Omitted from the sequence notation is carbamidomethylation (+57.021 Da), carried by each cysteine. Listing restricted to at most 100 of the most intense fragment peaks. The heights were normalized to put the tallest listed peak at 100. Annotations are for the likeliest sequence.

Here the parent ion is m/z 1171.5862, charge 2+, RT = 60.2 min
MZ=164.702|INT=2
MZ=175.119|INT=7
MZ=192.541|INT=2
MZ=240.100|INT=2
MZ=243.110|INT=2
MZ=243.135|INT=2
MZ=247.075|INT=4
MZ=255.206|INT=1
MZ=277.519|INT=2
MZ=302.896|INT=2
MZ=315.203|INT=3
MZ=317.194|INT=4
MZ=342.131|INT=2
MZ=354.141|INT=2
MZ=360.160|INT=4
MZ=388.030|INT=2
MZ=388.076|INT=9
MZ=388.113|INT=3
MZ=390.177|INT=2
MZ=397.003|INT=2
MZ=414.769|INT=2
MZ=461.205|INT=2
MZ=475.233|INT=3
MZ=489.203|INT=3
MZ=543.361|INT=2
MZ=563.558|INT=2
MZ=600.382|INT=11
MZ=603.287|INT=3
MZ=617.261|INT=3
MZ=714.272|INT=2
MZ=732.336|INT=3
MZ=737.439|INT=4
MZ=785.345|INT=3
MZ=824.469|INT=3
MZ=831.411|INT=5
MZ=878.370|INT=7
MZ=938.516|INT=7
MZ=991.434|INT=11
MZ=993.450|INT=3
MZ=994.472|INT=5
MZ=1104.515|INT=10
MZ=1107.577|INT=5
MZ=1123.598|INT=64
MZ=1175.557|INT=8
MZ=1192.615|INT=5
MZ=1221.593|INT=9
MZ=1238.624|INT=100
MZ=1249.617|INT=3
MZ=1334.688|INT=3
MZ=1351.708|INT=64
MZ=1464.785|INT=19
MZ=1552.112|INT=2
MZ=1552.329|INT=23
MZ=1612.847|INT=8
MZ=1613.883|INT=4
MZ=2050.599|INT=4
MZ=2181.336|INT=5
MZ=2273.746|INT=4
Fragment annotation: [(175.119, "y1"), (317.194, "y3"), (543.361, "y5"), (600.382, "y6"), (737.439, "y7"), (824.469, "y8"), (938.516, "y9"), (1123.598, "y11"), (1238.624, "y12"), (1351.708, "y13"), (1464.785, "y14"), (247.075, "b2"), (360.160, "b3"), (489.203, "b4"), (617.261, "b5"), (878.370, "b7"), (1221.593, "y12-NH3"), (1334.688, "y13-NH3"), (714.272, "b6-NH3"), (461.205, "a4"), (243.110, "QN internal"), (243.135, "LE internal"), (390.177, "QNF internal")]
Top hit: MDLEQNFIIN[+0.9840]GQNSHGLIAAR [secure, 99%]
Theoretical neutral mass: 2341.1485 Da; Precursor mass error: +4.0 ppm; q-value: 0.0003; Residues whose order the peaks leave open: M1-D2, N6-F7, G11-Q12

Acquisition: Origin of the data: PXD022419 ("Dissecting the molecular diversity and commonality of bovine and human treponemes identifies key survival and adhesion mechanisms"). The sample: organism: Treponema phagedenis; material: cell pellet. Enzyme: trypsin. The instrument was Q Exactive.